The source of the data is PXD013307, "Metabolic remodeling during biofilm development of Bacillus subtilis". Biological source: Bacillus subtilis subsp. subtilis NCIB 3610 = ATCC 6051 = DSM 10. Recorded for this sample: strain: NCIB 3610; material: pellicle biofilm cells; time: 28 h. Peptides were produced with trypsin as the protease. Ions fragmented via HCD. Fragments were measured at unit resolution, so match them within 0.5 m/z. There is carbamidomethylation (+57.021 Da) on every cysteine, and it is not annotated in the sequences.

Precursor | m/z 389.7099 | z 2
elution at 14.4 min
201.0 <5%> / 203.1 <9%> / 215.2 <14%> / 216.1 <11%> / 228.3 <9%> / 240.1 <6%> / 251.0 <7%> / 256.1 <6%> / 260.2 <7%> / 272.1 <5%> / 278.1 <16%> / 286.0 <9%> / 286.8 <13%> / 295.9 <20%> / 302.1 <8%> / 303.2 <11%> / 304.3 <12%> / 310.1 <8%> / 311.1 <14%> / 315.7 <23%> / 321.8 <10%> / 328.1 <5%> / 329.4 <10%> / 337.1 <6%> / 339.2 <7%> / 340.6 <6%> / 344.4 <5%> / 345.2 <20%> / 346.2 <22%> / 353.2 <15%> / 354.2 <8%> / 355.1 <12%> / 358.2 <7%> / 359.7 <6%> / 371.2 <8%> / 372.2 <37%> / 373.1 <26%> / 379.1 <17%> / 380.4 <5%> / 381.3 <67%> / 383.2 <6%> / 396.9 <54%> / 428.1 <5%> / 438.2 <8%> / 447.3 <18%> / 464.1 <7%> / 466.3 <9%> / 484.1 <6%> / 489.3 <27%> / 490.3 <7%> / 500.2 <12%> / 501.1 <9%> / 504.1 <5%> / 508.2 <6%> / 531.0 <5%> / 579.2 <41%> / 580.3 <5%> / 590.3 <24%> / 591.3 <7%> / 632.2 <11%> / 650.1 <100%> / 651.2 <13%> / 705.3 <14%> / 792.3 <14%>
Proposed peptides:
  KAAETMK: 0.99
Monoisotopic mass: 777.4055 Da
Neutral mass: 777.405 Da
Stretches of unproven order: none
Ions assigned: {"y2-H2O": 260.2, "y2": 278.1, "y3": 379.1, "b4-NH3": 383.2, "b5-NH3": 484.1, "y4": 508.2, "y5": 579.2, "y5+i": 580.3, "b6": 632.2, "y6": 650.1, "y6+i": 651.2}